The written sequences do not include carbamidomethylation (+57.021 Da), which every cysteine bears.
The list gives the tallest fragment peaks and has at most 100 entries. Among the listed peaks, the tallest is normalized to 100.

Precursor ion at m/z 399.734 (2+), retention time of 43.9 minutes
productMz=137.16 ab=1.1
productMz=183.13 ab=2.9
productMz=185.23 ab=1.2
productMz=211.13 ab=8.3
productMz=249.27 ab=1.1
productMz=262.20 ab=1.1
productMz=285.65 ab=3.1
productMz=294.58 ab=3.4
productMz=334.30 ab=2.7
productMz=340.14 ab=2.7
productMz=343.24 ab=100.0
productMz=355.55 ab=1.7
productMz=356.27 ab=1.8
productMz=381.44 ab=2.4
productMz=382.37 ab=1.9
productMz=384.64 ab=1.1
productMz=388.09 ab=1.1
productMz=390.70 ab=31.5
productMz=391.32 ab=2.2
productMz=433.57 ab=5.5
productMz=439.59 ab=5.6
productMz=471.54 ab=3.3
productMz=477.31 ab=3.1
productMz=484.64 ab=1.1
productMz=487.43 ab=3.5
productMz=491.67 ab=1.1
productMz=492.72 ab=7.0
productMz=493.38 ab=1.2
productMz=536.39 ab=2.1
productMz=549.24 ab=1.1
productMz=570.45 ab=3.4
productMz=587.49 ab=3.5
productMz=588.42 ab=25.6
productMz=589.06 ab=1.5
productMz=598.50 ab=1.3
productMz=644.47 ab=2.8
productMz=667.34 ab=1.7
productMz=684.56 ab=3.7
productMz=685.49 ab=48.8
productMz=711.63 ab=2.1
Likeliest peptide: IPTFGQK[+8.0142]
Probability: 99%
Theoretical neutral mass: 797.4527 Da
Explained intensity: 75%
Bonds covered: 4 of 6
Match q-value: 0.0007
Source protein: Oxidoreductase, short chain dehydrogenase/reductase family protein (NWMN_2229, A0A0H3KEP6)
Residues whose order the peaks leave open: F4-Q6
Annotated peaks:
b2	211.13
y6-18^2+	334.30
y6^2+	343.24
p-18^2+	390.70
y4	487.43
y5-18	570.45
y5	588.42
b6	644.47
y6	685.49

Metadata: The analysed material came from Staphylococcus aureus subsp. aureus str. Newman. The digest was prepared with trypsin. Fragmentation | CID. Fragments were measured at unit resolution, so match them within 0.5 m/z.